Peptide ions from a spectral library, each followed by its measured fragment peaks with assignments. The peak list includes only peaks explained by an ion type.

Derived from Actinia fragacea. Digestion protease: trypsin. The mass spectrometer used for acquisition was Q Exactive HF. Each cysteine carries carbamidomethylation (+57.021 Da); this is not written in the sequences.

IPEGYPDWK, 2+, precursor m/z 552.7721
129.10 [30] y1-H2O, 130.09 [14] y1-NH3, 136.08 [30] Imm-Y, 147.11 [28] y1, 159.09 [21] Imm-W
183.15 [19] a2, 211.14 [15] b2, 284.12 [16] int. PEG, 316.16 [11] y2-NH3, 333.19 [100] y2
399.17 [9] int. PDW, 447.19 [26] int. PEGY, 496.23 [56] y8 2+, 545.27 [55] y4, 659.26 [36] int. PEGYPD
765.35 [54] y6, 876.38 [12] y7-H2O, 894.40 [46] y7, 991.45 [27] y8
P(correct): 0.99

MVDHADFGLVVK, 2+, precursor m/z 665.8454
104.05 [24] Imm-M, 110.07 [47] Imm-H, 120.08 [30] Imm-F, 129.10 [59] y1-H2O, 130.09 [46] y1-NH3
147.11 [100] y1, 159.08 [12] int. AD-CO, 187.07 [16] int. AD, 203.12 [65] a2, 225.10 [13] int. DH-CO
228.17 [11] y2-H2O, 231.12 [10] b2, 246.18 [77] y2, 253.09 [23] int. DH, 324.13 [16] int. DHA
345.25 [21] y3, 346.14 [10] b3, 455.21 [22] a4, 483.20 [21] b4, 493.28 [39] y9 2+
515.35 [10] y5, 526.24 [11] a5, 541.78 [8] y10-H2O 2+, 550.79 [38] y10 2+, 554.24 [20] b5
600.32 [11] y11 2+, 657.33 [8] prec-NH3 2+, 662.42 [19] y6, 669.26 [23] b6, 777.45 [25] y7
816.33 [13] b7, 848.49 [46] y8, 873.35 [60] b8, 958.44 [21] a9, 985.54 [12] y9
986.44 [95] b9, 1057.51 [9] a10, 1085.51 [56] b10, 1100.57 [26] y10
P(correct): 0.99

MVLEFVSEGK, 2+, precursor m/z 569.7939
102.05 [13] Imm-E, 104.05 [36] Imm-M, 120.08 [84] Imm-F, 129.10 [39] y1-H2O, 130.09 [16] y1-NH3
147.11 [18] y1, 187.11 [7] y2-NH3, 203.12 [100] a2, 204.13 [16] y2, 231.12 [37] b2
326.19 [11] b3-H2O, 344.20 [7] b3, 390.20 [11] int. LEF, 420.21 [27] y4, 519.27 [8] y5
560.79 [10] prec-H2O 2+, 666.34 [19] y6, 795.38 [15] y7, 908.47 [22] y8
P(correct): 0.99

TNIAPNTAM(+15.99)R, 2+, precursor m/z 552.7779
104.05 [14] Imm-M, 175.12 [19] y1, 199.07 [7] b2-NH3, 216.10 [96] b2, 329.18 [25] b3
608.28 [7] y5, 705.33 [100] y6, 776.37 [55] y7, 889.45 [26] y8
P(correct): 0.99